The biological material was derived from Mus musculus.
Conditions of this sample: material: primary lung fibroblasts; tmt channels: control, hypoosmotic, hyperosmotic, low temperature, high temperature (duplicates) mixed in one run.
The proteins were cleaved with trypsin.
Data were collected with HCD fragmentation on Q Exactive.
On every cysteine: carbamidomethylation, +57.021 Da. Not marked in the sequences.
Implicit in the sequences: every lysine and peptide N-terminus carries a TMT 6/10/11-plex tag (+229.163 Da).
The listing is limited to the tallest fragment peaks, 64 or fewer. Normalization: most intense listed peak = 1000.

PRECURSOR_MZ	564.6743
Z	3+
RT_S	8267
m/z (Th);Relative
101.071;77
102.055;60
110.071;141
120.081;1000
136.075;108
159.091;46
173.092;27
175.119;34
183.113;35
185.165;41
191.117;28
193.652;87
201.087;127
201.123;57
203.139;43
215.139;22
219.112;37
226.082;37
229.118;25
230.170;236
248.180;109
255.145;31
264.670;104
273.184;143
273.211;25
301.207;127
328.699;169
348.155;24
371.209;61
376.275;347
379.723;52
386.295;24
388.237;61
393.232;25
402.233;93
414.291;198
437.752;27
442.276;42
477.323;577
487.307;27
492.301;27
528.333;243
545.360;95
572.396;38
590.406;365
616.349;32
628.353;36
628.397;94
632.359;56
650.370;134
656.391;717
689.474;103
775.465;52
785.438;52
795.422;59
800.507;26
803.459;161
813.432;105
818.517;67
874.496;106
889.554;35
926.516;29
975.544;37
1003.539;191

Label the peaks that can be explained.
376.275 (y1 +K); 477.323 (y2 +T); 590.406 (y3 +L); 689.474 (y4 +V); 818.517 (y5 +E); 889.554 (y6 +A); 301.207 (b1 +A); 414.291 (b2 +I); 528.333 (b3 +N); 656.391 (b4 +Q); 803.459 (b5 +F); 874.496 (b6 +A); 1003.539 (b7 +E); 572.396 (y3-H2O); 800.507 (y5-H2O); 273.211 (a1); 386.295 (a2); 628.397 (a4); 775.465 (a5); 975.544 (a7); 173.092 (int. AE-CO); 191.117 (int. FA-CO); 201.087 (int. AE); 201.123 (int. EV-CO); 215.139 (int. LT); 219.112 (int. FA); 229.118 (int. EV); 348.155 (int. FAE); 101.071 (immonium Q); 102.055 (immonium E); 120.081 (immonium F); 230.170 (intact tag)

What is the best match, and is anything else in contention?
AINQFAEVLTK, probability 99%